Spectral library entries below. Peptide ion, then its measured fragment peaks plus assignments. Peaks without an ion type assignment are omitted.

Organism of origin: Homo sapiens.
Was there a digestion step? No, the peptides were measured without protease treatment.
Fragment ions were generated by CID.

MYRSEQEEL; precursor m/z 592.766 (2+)
527.219, 999 <b(8)(2+)>
924.389, 449 <b(7)>
795.346, 346 <b(6)>
518.710, 268 <b(8)-17(2+)>
518.213, 246 <b(8)-18(2+)>
1053.434, 165 <b(8)>
451.212, 164 <b(3)>
667.288, 150 <b(5)>
243.134, 122 <y(2)-18>
734.321, 114 <y(6)>
890.423, 87 <y(7)>
372.176, 62 <y(3)-18>
462.698, 54 <b(7)(2+)>
500.231, 53 <y(4)-18>
Conf.: firm, 99%

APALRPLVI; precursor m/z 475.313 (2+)
409.766, 999 <b(8)(2+)>
439.794, 539 <y(8)(2+)>
818.525, 471 <b(8)>
781.530, 335 <y(7)>
509.319, 321 <b(5)>
441.307, 214 <y(4)>
719.456, 150 <b(7)>
597.409, 130 <y(5)>
710.493, 121 <y(6)>
169.097, 67 <b(2)>
310.212, 61 <int(PLV)>
211.144, 54 <int(PL)>
231.170, 48 <y(2)>
353.219, 48 <b(4)>
240.134, 41 <b(3)>
325.223, 37 <a(4)>
438.284, 37 <int(PALR)>
183.149, 28 <int(PL-28)>
360.230, 26 <b(7)(2+)>
141.102, 23 <a(2)>
282.181, 16 <int(PAL)>
423.297, 10 <y(4)-18>
Conf.: good, 95%

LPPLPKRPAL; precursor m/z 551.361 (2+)
494.819, 999 <y(9)(2+)>
891.577, 795 <y(8)>
681.441, 527 <y(6)>
446.292, 388 <y(8)(2+)>
794.524, 314 <y(7)>
290.186, 291 <b(3)-18>
421.281, 104 <b(4)>
211.144, 102 <b(2)>
308.196, 59 <b(3)>
183.149, 58 <a(2)>
341.224, 52 <y(6)(2+)>
802.526, 50 <b(7)>
Conf.: firm, 99%